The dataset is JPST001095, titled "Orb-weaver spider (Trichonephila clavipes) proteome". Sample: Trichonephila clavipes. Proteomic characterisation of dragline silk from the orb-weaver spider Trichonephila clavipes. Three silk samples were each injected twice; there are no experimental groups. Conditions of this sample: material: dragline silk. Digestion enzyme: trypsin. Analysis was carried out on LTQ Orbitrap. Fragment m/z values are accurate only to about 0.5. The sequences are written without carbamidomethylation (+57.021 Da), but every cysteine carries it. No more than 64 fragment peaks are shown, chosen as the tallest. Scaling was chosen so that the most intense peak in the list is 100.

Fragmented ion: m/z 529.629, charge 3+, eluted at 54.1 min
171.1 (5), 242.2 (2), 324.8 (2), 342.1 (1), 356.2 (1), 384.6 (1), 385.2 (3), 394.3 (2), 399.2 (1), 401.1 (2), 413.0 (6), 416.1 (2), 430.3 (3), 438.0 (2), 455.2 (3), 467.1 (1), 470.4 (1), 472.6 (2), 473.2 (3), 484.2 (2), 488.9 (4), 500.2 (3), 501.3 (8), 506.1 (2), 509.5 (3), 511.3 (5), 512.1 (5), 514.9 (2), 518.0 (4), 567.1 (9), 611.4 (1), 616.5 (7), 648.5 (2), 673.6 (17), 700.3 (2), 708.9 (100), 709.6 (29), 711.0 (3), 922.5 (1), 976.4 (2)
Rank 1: AVANVRPGSSPAVYAK
Estimated probability: 90%
Modified residues: none
Molecular formula: C70H115N21O21
Calculated mass: 1585.8576 Da
Cleavages seen: 6 of 15
Protein match: Aciniform spidroin 1A variant 1 (AcSp1A1, A0A8X6WHC4)
Taxon: Trichonephila clavipes
Order not fixed by the main ion series: A1-V2, P7-S10, P11-K16
Fragment assignments: 171.1: b2; 242.2: b3; 455.2: b5; 488.9: y10++; 567.1: y11++; 616.5: y12++; 648.5: y6; 673.6: y13++; 708.9: y14++; 976.4: y10